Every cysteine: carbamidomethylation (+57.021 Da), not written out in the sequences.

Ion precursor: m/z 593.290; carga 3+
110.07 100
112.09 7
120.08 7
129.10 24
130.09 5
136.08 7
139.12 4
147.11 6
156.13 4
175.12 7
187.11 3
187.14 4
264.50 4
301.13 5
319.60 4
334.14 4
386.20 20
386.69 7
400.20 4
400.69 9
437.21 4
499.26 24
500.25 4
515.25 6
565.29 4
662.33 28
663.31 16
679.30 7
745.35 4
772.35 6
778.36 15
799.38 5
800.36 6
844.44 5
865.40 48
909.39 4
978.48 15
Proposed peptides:
1) NRLDYHISVQNMMR via the M+1 peak (90%)
Monoisotopic mass: 1775.8559 Da
Explained intensity: 66%
Cleavages seen: 8 of 13
From protein: ATP synthase peripheral stalk subunit b, mitochondrial (ATP5PB, P24539)
Protein positions: 195-208
Precursor neutral mass: 1776.848 Da (M+1 peak)
Matched peaks:
110.07 100 (immonium H)
112.09 7 (immonium R-17)
120.08 7 (unknown)
129.10 24 (unknown)
130.09 5 (unknown)
136.08 7 (immonium Y)
139.12 4 (unknown)
147.11 6 (unknown)
156.13 4 (unknown)
175.12 7 (y1)
187.11 3 (int SV)
187.14 4 (unknown)
264.50 4 (unknown)
301.13 5 (int YH)
319.60 4 (unknown)
334.14 4 (unknown)
386.20 20 (unknown)
386.69 7 (unknown)
400.20 4 (b6^2)
400.69 9 (unknown)
437.21 4 (y3)
499.26 24 (b4)
500.25 4 (b8^2)
515.25 6 (unknown)
565.29 4 (unknown)
662.33 28 (b5)
663.31 16 (unknown)
679.30 7 (y5)
745.35 4 (y12-17^2)
772.35 6 (unknown)
778.36 15 (y6)
799.38 5 (b6)
800.36 6 (unknown)
844.44 5 (unknown)
865.40 48 (y7)
909.39 4 (unknown)
978.48 15 (y8)

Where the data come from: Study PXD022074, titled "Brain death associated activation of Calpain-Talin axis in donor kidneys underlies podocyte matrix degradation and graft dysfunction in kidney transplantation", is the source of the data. Sample source (organism): Homo sapiens. Sample conditions: run type: fraction series; material: kidney cortex biopsy, pooled; fraction: gel slice 20. The digestion used trypsin. Tandem mass spectra were obtained on Q Exactive HF.